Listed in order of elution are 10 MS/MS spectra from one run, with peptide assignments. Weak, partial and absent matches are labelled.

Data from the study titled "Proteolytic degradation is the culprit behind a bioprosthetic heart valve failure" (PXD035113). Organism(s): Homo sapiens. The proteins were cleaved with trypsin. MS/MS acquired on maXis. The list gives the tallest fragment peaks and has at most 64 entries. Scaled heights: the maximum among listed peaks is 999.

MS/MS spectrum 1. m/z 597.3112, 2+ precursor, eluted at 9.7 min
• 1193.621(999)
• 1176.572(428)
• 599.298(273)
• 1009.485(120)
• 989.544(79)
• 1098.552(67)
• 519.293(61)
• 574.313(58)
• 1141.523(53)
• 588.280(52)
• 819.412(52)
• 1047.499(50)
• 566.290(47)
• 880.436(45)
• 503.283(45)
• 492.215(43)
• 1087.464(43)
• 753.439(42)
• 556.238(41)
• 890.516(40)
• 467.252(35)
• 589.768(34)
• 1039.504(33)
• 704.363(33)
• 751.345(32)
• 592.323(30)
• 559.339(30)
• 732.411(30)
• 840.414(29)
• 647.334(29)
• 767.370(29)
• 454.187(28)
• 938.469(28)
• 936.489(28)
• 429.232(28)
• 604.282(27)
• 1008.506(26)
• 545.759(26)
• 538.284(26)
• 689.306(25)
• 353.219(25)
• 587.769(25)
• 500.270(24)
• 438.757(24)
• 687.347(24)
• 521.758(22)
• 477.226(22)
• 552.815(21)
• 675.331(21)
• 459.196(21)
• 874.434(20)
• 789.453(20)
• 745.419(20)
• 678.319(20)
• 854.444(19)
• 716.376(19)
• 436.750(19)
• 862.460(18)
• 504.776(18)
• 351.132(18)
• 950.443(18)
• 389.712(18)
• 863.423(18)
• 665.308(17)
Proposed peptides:
- EQLREYVEK [less likely]
- K(+57.02)QINDYVEK [less likely]
- (+57.02)-KQINDYVEK [less likely]
Ions assigned (top candidate):
mz,ion
538.284,y(4)
819.412,b(6)
1047.499,b(8)
1193.621,p

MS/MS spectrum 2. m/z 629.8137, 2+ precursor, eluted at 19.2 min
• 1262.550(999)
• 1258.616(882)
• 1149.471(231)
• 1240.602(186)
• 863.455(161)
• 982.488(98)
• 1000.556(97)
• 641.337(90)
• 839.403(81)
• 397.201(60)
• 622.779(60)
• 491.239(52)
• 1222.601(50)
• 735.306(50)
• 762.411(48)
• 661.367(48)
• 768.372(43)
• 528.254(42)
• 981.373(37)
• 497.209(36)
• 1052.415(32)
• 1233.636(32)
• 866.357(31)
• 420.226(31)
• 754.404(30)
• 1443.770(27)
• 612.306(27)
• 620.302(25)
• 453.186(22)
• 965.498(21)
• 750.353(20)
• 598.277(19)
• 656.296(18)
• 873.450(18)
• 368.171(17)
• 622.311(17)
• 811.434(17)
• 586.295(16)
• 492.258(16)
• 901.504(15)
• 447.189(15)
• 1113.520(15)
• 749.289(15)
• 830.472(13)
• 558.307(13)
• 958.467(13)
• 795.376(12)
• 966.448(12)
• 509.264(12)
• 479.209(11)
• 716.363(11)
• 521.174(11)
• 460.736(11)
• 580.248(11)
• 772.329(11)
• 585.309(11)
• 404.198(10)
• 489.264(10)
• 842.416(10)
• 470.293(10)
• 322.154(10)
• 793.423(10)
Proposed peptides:
- (-18.01)-EFHTTGLAWSK [less likely]
Ions assigned:
mz,ion
368.171,a(3)
420.226,y(3)
479.209,b(4)-H2O
492.258,y(9)-NH3++
497.209,b(4)
580.248,b(5)-H2O
661.367,y(6)
750.353,b(7)-H2O
762.411,y(7)
768.372,b(7)
839.403,b(8)
863.455,y(8)
1258.616,p

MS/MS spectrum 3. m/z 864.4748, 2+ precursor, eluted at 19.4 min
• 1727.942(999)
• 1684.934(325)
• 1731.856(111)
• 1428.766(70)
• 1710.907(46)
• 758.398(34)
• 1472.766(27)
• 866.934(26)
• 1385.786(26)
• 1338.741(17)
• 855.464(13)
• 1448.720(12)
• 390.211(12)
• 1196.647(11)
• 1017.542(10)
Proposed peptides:
- VLSPADKTNVK(+43.01)AAWGK [less likely]
Ions assigned:
mz,ion
390.211,y(3)
758.398,y(14)++
855.464,p-H2O++
1017.542,y(9)
1196.647,b(11)
1338.741,b(13)
1428.766,y(13)
1727.942,p

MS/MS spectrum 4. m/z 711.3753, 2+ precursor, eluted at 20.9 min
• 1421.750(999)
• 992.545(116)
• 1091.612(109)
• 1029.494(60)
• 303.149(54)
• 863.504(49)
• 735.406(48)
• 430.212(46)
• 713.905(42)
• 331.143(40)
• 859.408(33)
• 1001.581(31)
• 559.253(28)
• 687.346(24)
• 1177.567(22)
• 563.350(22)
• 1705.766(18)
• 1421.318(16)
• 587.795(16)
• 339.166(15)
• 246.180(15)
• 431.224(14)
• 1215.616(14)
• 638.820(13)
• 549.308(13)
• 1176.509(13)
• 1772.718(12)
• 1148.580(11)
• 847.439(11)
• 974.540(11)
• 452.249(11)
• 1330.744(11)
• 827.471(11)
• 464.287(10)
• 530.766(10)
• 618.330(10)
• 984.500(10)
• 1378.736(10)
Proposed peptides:
- (+57.02)-C(+57.02)LVEKGDVAFVK [more likely than not]
Ions assigned:
mz,ion
246.180,y(2)
303.149,a(2)
331.143,b(2)
430.212,b(3)
464.287,y(4)
559.253,b(4)
563.350,y(5)
687.346,b(5)
735.406,y(7)
859.408,b(7)
863.504,y(8)
974.540,y(9)-H2O
992.545,y(9)
1029.494,b(9)
1091.612,y(10)
1421.750,p

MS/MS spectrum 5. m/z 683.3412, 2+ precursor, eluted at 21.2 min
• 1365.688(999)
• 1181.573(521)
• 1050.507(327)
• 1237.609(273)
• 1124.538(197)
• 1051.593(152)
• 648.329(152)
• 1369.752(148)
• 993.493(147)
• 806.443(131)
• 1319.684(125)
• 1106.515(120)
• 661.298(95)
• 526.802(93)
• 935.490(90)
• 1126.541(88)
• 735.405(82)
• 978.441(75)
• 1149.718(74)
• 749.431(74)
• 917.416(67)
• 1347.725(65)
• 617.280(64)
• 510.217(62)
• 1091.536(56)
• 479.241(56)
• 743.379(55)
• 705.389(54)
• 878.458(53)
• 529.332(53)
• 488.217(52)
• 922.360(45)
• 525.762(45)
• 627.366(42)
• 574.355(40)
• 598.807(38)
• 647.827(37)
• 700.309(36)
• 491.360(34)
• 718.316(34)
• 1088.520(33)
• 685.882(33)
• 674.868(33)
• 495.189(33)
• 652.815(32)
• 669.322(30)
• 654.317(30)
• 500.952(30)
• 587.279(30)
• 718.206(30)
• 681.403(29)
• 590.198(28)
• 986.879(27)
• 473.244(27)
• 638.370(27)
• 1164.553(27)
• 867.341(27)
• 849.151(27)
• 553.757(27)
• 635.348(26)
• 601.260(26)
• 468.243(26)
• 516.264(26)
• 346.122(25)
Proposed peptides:
- ALMDETMK(+57.02)ELK [about even]
- ALMDETMKE(+57.02)LK [less likely]
The peaks do not settle the modification site.
Ions assigned (top candidate):
mz,ion
468.243,y(7)++
525.762,y(8)++
553.757,b(9)++
574.355,y(4)
647.827,y(10)++
661.298,b(6)
705.389,y(5)
806.443,y(6)
935.490,y(7)
1050.507,y(8)
1181.573,y(9)
1365.688,p

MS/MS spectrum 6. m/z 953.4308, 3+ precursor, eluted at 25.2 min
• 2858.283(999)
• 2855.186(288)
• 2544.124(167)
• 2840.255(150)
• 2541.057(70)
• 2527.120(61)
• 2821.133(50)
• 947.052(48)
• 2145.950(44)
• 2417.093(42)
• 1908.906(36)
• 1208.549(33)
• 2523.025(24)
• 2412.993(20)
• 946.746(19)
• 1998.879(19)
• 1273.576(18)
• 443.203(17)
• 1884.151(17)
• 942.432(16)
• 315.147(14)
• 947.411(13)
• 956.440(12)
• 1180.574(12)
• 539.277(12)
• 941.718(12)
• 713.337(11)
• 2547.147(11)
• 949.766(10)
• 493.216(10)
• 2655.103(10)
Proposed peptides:
- WQQGNVFSC(+57.02)SVMHEALHNH(+57.02)YTQK [less likely]
- WQQGNVFSC(+57.02)SVMHEALH(+57.02)NHYTQK [less likely]
- WQQGNVFSC(+57.02)SVMH(+57.02)EALHNHYTQK [less likely]
The peaks do not settle the modification site.
Ions assigned (top candidate):
mz,ion
315.147,b(2)
443.203,b(3)
539.277,y(4)
713.337,b(6)
947.411,y(15)-H2O++
956.440,y(15)++
1208.549,y(20)++
1998.879,y(16)
2145.950,y(17)
2527.120,y(21)-NH3
2544.124,y(21)
2858.283,p

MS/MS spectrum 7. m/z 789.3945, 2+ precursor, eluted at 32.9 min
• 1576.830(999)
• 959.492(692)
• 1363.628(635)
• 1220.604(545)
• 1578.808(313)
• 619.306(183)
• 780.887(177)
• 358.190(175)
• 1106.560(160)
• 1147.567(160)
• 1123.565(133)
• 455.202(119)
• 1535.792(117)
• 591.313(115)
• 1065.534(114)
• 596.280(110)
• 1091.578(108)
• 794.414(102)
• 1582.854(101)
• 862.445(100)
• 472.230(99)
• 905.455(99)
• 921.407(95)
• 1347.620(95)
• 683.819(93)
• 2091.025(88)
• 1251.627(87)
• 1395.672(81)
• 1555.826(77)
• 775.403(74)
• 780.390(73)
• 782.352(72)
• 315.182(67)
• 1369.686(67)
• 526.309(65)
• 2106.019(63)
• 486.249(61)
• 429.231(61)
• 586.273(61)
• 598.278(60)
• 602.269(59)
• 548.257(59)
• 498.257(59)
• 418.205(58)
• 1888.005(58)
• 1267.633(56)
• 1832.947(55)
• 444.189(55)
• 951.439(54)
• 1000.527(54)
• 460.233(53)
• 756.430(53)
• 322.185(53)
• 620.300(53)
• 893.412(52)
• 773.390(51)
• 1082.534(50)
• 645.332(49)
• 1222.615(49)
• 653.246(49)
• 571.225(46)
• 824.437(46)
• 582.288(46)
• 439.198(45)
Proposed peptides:
- (+43.01)-WKNFPSPVDAAFR [about even]
- WK(+43.01)NFPSPVDAAFR [less likely]
The peaks do not settle the modification site.
Ions assigned (top candidate):
mz,ion
322.185,y(2)
358.190,b(2)
455.202,b(3)-NH3
472.230,b(3)
602.269,b(4)-NH3
619.306,b(4)
620.300,b(11)-NH3++
775.403,y(7)
780.390,p-H2O++
780.887,p-NH3++
862.445,y(8)
959.492,y(9)
1106.560,y(10)
1220.604,y(11)

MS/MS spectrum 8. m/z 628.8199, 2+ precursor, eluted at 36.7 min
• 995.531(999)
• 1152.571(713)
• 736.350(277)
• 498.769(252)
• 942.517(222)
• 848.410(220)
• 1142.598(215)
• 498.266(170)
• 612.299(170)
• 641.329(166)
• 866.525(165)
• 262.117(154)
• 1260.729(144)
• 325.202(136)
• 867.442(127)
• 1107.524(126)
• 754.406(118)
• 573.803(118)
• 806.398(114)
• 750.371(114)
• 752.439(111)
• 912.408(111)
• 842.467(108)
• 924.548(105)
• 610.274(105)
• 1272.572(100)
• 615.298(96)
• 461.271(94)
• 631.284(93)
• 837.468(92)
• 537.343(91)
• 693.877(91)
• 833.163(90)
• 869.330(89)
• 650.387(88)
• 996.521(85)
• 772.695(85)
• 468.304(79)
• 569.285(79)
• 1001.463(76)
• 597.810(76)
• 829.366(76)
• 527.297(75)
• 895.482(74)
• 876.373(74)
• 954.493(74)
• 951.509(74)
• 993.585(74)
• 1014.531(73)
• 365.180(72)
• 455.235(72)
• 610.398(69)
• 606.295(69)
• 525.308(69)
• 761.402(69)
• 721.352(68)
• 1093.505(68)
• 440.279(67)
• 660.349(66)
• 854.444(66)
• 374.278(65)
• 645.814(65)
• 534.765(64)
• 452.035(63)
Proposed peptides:
- NFAT(-18.01)SLYSMIK [less likely]
- NFATS(-18.01)LYSMIK [less likely]
The peaks do not settle the modification site.
Ions assigned (top candidate):
mz,ion
262.117,b(2)
498.266,y(9)++
641.329,y(5)
754.406,y(6)
848.410,b(8)-H2O
995.531,y(9)
1093.505,b(10)-NH3
1142.598,y(10)

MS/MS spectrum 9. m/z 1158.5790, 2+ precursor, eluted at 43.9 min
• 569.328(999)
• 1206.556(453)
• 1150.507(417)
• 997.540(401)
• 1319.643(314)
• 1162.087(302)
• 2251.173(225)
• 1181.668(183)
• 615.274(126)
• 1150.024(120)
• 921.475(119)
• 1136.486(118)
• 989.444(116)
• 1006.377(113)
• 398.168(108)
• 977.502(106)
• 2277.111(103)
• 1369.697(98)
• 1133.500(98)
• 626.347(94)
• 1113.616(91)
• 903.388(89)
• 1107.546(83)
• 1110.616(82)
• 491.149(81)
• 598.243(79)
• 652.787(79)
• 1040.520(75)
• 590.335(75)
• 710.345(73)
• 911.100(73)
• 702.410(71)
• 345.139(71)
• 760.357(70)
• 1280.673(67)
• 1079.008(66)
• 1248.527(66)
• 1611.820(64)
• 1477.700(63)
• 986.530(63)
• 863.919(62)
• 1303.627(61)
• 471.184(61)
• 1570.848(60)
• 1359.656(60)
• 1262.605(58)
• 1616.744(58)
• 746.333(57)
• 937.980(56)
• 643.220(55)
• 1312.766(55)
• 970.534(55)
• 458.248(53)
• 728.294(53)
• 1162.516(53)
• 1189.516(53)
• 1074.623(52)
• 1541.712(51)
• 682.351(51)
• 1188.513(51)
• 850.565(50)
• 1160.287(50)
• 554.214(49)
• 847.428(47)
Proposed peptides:
- (+57.02)-GTEAAGAMFLEAIPMSIPPEVK [less likely]
- GTE(+57.02)AAGAMFLEAIPMSIPPEVK [less likely]
The peaks do not settle the modification site.
Ions assigned (top candidate):
mz,ion
345.139,b(3)
398.168,b(4)-H2O
569.328,y(5)
615.274,b(7)
728.294,b(8)-H2O
977.502,y(19)-H2O++
986.530,y(19)++
997.540,y(9)
1110.616,y(10)
1181.668,y(11)
1188.513,b(12)-H2O
1189.516,b(12)-H2O 13C
1206.556,b(12)
1319.643,b(13)
1570.848,y(14)
1616.744,b(16)-H2O

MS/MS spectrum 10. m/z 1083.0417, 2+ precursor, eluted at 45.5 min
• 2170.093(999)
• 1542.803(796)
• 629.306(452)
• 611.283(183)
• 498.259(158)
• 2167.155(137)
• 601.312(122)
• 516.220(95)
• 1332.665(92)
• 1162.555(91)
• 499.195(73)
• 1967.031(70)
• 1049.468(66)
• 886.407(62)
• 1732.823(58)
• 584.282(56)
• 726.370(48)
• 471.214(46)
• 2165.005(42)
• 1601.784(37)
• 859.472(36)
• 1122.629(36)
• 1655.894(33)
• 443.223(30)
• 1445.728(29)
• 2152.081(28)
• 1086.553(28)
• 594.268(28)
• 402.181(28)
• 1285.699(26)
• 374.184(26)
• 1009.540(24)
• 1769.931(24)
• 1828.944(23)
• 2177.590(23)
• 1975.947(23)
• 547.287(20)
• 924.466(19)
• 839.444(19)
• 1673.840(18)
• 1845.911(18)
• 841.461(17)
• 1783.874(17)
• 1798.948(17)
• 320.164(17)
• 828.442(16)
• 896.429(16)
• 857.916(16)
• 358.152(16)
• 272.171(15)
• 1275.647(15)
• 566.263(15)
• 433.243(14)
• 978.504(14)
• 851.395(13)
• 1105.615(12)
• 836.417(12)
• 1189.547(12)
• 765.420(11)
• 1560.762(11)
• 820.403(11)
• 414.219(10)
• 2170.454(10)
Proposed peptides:
- SFAAGIQALGGTNINDAMLMAV [about even]
Ions assigned:
mz,ion
320.164,y(3)
433.243,y(4)
547.287,b(6)
841.461,b(9)-H2O
859.472,b(9)
1601.784,b(17)
1732.823,b(18)
1845.911,b(19)